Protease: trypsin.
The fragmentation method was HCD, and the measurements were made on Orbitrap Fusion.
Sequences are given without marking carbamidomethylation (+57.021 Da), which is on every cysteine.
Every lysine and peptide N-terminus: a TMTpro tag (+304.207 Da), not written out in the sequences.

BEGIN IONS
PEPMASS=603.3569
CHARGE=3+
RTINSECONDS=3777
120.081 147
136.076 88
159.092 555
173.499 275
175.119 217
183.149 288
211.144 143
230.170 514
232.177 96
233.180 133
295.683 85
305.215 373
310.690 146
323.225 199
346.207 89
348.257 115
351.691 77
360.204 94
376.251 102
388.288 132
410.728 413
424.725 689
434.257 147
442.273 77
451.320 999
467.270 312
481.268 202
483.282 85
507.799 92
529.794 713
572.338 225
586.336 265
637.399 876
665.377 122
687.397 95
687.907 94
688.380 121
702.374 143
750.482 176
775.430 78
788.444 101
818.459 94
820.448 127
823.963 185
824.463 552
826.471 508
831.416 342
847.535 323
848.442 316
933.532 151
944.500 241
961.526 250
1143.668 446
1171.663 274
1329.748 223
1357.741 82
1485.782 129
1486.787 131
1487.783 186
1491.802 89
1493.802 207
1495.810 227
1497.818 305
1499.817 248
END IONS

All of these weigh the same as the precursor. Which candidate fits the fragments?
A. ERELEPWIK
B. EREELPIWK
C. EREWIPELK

Choice B, EREELPIWK. Matched b and y ion counts: 11 for A, 16 for B and 6 for C.

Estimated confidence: 0.99
Peaks accounted for: y1 (451.320) | y2 (637.399) | y3 (750.482) | y4 (847.535) | y8 2+ (687.907) | b1 (434.257) | b2 2+ (295.683) | b3 2+ (360.204) | b4 (848.442) | b4 2+ (424.725) | b5 (961.526) | b5 2+ (481.268) | b6 2+ (529.794) | b7 (1171.663) | b7 2+ (586.336) | b8 (1357.741) | y2-NH3 2+ (310.690) | b3-NH3 (702.374) | b3-NH3 2+ (351.691) | b4-NH3 (831.416) | b5-NH3 (944.500) | a4 (820.448) | a5 (933.532) | a7 (1143.668) | a8 (1329.748) | internal LP-CO (183.149) | internal LP (211.144) | Imm-W (159.092) | cleaved tag (305.215)